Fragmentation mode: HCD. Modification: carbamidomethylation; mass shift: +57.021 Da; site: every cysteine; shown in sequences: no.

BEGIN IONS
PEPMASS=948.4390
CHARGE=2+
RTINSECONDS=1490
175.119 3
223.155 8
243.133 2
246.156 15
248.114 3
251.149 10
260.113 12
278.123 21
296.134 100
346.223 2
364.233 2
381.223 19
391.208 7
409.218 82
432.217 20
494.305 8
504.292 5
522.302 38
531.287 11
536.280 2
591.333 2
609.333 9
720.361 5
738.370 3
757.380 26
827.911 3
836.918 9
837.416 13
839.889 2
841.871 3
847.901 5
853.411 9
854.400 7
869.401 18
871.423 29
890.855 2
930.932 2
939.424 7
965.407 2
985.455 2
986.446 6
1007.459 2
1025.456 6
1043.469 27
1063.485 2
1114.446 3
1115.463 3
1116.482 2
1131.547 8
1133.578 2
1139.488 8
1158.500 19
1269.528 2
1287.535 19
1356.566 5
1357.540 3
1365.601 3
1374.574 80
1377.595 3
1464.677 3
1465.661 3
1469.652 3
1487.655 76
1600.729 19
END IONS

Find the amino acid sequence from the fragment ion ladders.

From precursor m/z 948.4390 and charge 2+, the neutral mass comes to 1894.863 Da.

y ions: C-terminus first, starting mass water plus a proton (19.018):
y1 175.119: +156.101 = R
y2 246.156: +71.037 = A
y(n) 432.217: +186.061 = a gap consistent with W, or A + D, or E + G
y(n) 531.287: +99.070 = V
y(n) 757.380: +226.093 = a gap consistent with E + P
y(n) 871.423: +114.043 = N
y(n) 986.446: +115.023 = D
y(n) 1043.469: +57.023 = G
y(n) 1158.500: +115.031 = D
y(n) 1287.535: +129.035 = E
y(n) 1374.574: +87.039 = S
y(n) 1487.655: +113.081 = L/I
y(n) 1600.729: +113.074 = L/I
Remainder from the last y ion to MH+: 295.14 = an open gap

From the N-terminus, the b series, with one proton (1.007) as its origin:
b(n) 296.134: +295.127 = an open gap
b(n) 409.218: +113.084 = L/I
b(n) 522.302: +113.084 = L/I
b(n) 609.333: +87.031 = S
b(n) 738.370: +129.037 = E
b(n) 853.411: +115.041 = D
b(n) 1025.456: +172.045 = a gap consistent with D + G
b(n) 1139.488: +114.032 = N
b(n) 1365.601: +226.113 = a gap consistent with E + P

Together the steps give <295.127>LLSEDGDN<226.113>V<186.061>AR, with each open stretch written as its mass. L stands for leucine or isoleucine, which have the same mass.

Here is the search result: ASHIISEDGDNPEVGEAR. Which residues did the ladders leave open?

ASH accounts for the 295.127 gap (calc. 295.128).
PE accounts for the 226.113 gap (calc. 226.095).
GE accounts for the 186.061 gap (calc. 186.064).
The whole peptide comes to 1894.866 Da, against 1894.863 measured.

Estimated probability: 99%
Labelled peaks:
| m/z | ion |
|---|---|
| 175.12 | y(1) |
| 223.16 | int(HI-CO) |
| 246.16 | y(2) |
| 251.15 | int(HI) |
| 278.12 | b(3)-H2O |
| 296.13 | b(3) |
| 364.23 | int(HII) |
| 381.22 | a(4) |
| 391.21 | b(4)-H2O |
| 409.22 | b(4) |
| 432.22 | y(4) |
| 494.31 | a(5) |
| 504.29 | b(5)-H2O |
| 522.30 | b(5) |
| 531.29 | y(5) |
| 609.33 | b(6) |
| 720.36 | b(7)-H2O |
| 738.37 | b(7) |
| 757.38 | y(7) |
| 853.41 | b(8) |
| 854.40 | y(8)-NH3 |
| 869.40 | y(16)²⁺ |
| 871.42 | y(8) |
| 939.42 | prec-H2O²⁺ |
| 986.45 | y(9) |
| 1025.46 | b(10) |
| 1043.47 | y(10) |
| 1139.49 | b(11) |
| 1158.50 | y(11) |
| 1269.53 | y(12)-H2O |
| 1287.54 | y(12) |
| 1356.57 | y(13)-H2O |
| 1357.54 | y(13)-NH3 |
| 1365.60 | b(13) |
| 1374.57 | y(13) |
| 1469.65 | y(14)-H2O |
| 1487.66 | y(14) |
| 1600.73 | y(15) |